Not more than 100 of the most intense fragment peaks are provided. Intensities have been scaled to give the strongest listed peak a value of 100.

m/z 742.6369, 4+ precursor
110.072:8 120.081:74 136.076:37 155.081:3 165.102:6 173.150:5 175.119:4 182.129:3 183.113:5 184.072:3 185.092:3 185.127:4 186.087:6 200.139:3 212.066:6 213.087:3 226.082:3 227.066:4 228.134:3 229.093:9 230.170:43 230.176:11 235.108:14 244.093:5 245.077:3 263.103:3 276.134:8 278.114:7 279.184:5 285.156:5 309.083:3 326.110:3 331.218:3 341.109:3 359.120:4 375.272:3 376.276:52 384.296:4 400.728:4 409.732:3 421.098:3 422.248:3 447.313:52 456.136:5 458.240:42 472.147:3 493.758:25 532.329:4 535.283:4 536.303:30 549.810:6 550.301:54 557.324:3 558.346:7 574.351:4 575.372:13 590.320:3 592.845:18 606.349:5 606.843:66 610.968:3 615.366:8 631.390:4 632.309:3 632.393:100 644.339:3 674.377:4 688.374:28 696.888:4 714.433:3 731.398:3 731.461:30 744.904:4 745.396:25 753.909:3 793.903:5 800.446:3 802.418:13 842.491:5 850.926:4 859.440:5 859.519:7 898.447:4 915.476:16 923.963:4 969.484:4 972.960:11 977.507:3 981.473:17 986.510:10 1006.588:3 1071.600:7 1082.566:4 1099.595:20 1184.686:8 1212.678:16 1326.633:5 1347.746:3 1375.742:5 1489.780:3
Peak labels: [(376.276, "y1 +K[TMT6plex]"), (447.313, "y2 +A"), (575.372, "y3 +Q"), (632.393, "y4 +G"), (731.461, "y5 +V"), (859.519, "y6 +Q"), (1006.588, "y7 +F"), (331.218, "b1 +[TMT6plex]-T"), (574.351, "b3 +SR"), (800.446, "b5 +PE"), (400.728, "b5++"), (915.476, "b6 +N[Deamidated]"), (458.240, "b6++"), (986.510, "b7 +A"), (493.758, "b7++"), (1099.595, "b8 +I"), (550.301, "b8++"), (1212.678, "b9 +I"), (606.843, "b9++"), (1375.742, "b10 +Y"), (688.374, "b10++"), (1489.780, "b11 +N"), (745.396, "b11++"), (802.418, "b12++ +N"), (859.440, "b13++ +N"), (923.963, "b14++ +E"), (981.473, "b15++ +D"), (558.346, "y3-NH3"), (615.366, "y4-NH3"), (714.433, "y5-NH3"), (842.491, "y6-NH3"), (557.324, "b3-NH3"), (898.447, "b6-NH3"), (969.484, "b7-NH3"), (1082.566, "b8-NH3"), (793.903, "b12-NH3++"), (850.926, "b13-NH3++"), (972.960, "b15-NH3++"), (1071.600, "a8"), (1184.686, "a9"), (1347.746, "a10"), (185.127, "internal-AI"), (186.087, "internal-GQ"), (200.139, "internal-QV-CO"), (226.082, "internal-NE-H2O"), (227.066, "internal-EN[Deamidated]-H2O"), (228.134, "internal-QV"), (229.093, "internal-NN"), (235.108, "internal-DF-CO"), (244.093, "internal-NE"), (245.077, "internal-EN[Deamidated]"), (263.103, "internal-DF"), (276.134, "internal-FQ"), (278.114, "internal-YN"), (285.156, "internal-QVG"), (341.109, "internal-NED-H2O"), (359.120, "internal-NED"), (120.081, "imm(F)"), (136.076, "imm(Y)"), (230.170, "tag ion")]
Rank 1: [TMT6plex]-TSRPEN[Deamidated]AIIYNNNEDFQVGQAK[TMT6plex] (99%)
PTMs: a TMT 6/10/11-plex tag on the N-terminus, deamidation on N6 and a TMT 6/10/11-plex tag on K22
Molecular formula: C123[13C]8H205N33[15N]2O43
Monoisotopic mass: 2966.5140 Da
Precursor error: +1.5 ppm
Share of listed intensity explained: 82%
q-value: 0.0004
Species: Homo sapiens
Measured neutral mass: 2966.518 Da
Order not shown by the fragments: S2-R3, P4-E5

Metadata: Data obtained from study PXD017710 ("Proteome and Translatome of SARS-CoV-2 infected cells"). Taxonomy: Homo sapiens. Experimental condition: run type: fraction series; material: cells; fraction: 3. The protease here was trypsin. Measured on Q Exactive HF (HCD).